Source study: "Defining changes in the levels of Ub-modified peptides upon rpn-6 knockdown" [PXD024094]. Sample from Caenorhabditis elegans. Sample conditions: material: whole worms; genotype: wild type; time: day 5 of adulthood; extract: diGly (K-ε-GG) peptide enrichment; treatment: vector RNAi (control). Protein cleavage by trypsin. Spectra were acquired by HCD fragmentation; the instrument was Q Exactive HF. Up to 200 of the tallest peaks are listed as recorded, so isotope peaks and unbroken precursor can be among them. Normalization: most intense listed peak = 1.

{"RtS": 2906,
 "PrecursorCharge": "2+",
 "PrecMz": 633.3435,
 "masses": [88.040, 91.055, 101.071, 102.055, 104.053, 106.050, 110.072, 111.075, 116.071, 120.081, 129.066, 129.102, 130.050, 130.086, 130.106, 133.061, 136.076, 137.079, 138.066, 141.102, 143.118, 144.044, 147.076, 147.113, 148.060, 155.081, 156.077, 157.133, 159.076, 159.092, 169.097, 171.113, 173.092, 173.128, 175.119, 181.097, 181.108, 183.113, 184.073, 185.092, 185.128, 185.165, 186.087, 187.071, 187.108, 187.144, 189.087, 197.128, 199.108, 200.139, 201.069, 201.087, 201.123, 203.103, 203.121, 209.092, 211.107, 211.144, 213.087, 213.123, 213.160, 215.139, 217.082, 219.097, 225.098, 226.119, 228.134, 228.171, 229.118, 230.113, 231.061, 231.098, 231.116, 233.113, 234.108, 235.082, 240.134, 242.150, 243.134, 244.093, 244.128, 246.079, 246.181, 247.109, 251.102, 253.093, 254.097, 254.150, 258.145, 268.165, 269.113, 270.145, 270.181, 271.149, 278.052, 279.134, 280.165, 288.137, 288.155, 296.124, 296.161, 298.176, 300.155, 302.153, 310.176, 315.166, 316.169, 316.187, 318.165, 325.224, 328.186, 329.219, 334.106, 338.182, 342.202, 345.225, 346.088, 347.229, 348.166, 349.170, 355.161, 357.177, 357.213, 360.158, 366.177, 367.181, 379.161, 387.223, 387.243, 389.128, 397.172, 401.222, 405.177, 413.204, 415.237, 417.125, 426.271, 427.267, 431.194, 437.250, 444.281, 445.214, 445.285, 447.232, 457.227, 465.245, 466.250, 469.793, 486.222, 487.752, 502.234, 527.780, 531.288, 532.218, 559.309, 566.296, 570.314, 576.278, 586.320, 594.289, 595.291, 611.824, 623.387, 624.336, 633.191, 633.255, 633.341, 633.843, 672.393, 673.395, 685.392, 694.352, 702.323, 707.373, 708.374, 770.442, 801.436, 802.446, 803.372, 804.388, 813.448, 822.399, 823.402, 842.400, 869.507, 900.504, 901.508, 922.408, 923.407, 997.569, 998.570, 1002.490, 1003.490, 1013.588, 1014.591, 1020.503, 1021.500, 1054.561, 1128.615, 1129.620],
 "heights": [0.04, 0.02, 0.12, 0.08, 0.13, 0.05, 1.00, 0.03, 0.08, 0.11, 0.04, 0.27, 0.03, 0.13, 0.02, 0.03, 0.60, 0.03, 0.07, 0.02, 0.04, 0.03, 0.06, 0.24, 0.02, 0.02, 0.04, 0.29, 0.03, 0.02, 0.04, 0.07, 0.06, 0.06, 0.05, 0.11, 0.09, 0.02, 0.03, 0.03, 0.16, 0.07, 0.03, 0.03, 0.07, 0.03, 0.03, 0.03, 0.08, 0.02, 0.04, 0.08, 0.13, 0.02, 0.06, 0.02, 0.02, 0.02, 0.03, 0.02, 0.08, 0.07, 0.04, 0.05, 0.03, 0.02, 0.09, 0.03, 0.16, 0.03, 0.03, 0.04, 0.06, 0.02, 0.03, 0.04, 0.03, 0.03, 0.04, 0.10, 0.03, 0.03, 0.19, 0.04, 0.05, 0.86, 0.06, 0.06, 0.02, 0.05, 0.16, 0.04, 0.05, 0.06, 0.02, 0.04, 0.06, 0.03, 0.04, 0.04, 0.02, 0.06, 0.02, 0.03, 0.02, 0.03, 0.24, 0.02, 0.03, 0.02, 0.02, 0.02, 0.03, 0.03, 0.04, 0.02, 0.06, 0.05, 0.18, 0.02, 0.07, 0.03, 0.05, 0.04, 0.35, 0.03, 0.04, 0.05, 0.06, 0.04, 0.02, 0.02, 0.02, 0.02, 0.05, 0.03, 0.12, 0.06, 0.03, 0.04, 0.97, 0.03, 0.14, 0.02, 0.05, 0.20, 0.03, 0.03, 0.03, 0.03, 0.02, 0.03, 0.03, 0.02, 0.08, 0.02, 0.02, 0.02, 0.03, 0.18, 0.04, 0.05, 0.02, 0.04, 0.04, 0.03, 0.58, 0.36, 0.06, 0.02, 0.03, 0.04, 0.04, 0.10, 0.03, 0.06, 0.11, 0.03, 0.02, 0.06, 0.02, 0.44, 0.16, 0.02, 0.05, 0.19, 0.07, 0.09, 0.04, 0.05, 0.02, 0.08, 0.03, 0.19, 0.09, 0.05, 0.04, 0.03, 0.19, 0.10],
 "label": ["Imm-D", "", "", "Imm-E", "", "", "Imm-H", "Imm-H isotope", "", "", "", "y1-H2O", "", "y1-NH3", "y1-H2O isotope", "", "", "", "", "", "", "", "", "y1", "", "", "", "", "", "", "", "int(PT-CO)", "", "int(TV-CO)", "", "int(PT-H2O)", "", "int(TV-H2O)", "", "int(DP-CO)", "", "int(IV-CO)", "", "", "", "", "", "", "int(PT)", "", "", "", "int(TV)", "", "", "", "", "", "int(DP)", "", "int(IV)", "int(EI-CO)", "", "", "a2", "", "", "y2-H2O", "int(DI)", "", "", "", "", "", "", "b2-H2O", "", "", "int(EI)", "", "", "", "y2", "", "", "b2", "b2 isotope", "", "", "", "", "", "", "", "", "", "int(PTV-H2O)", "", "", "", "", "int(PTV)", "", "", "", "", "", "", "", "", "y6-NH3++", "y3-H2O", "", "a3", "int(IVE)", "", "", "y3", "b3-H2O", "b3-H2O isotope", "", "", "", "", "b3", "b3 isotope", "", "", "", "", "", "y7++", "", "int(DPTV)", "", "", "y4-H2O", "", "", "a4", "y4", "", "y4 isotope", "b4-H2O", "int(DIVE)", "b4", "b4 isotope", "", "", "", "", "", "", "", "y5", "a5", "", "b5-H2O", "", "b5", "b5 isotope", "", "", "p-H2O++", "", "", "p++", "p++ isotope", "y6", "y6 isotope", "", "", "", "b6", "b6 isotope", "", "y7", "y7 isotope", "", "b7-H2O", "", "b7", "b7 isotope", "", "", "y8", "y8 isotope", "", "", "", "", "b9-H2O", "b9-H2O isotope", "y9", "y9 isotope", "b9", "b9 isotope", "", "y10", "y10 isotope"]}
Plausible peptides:
* HDIVEIDPTVK, secure, 99%
Modified residues: none | Calculated monoisotopic mass: 1264.6663 Da | Precursor error: +4.8 ppm | Explained intensity: 61% | Source protein: Nucleolar protein 16 (CELE_F49E2.5, A0A4V0IKJ7) | Residues: 1185-1195 | Organism: Caenorhabditis elegans | Residues the ladder does not order: none